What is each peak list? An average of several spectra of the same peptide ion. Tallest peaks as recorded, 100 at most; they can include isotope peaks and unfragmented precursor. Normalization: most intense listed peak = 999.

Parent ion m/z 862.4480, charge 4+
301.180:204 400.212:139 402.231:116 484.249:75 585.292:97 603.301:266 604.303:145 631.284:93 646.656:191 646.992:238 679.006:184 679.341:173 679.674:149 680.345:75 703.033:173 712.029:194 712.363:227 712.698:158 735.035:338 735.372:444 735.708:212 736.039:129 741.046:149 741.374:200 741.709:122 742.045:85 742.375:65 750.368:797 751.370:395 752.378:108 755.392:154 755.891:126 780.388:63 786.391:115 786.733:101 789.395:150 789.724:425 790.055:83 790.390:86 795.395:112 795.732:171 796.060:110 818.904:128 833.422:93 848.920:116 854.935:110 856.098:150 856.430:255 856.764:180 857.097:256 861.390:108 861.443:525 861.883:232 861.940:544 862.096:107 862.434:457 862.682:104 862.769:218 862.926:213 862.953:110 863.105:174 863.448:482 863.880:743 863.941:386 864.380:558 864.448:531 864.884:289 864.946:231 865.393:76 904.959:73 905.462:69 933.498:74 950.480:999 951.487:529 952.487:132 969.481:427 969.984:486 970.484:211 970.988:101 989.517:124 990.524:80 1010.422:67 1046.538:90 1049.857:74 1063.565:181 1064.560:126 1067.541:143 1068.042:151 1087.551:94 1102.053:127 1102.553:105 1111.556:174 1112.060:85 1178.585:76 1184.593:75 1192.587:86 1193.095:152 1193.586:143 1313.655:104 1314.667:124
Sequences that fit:
1) SVNVVHVVDTTGVHGGHIEPVSYISLFSNTPGK	90%
Modified residues: none
Calculated mass: 3445.7630 Da
Explained intensity: 53%
Order not shown by the fragments: S1-V2, N3-V4, V5-D9, T10-I18, S25-L26, S28-N29, P31-K33
Explained peaks: y3 301.180; b4 400.212; y4 402.231; y6-H2O 585.292; y6 603.301; y6 M+1 604.303; b19+++ 646.656; b19+++ M+1 646.992; b20+++ 679.006; b20+++ M+1 679.341; b20+++ M+2 679.674; b21+++ 712.029; b21+++ M+1 712.363; b21+++ M+2 712.698; b22+++ 741.046; b22+++ M+1 741.374; b22+++ M+2 741.709; b22+++ M+3 742.045; y7 750.368; y7 M+1 751.370; y7 M+2 752.378; y14++ 755.392; y14++ M+1 755.891; b23+++ 795.395; b23+++ M+1 795.732; b23+++ M+2 796.060; y24+++ 833.422; prec++++ 862.434; prec++++ M+1 862.682; prec++++ M+2 862.926; b18++ 904.959; b18++ M+1 905.462; y9 950.480; y9 M+1 951.487; y9 M+2 952.487; b19++ 969.481; b19++ M+1 969.984; b19++ M+2 970.484; b19++ M+3 970.988; y10-NH3 1046.538; y10 1063.565; y10 M+1 1064.560; b21++ 1067.541; b21++ M+1 1068.042; y31+++ 1087.551; b22-H2O++ 1102.053; b22-H2O++ M+1 1102.553; y21-NH3++ 1111.556; y21-NH3++ M+1 1112.060; b23++ 1192.587; b23++ M+1 1193.095; b23++ M+2 1193.586; y12 1313.655; y12 M+1 1314.667

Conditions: The sample derives from Zea mays. Fragment ions were generated by CID.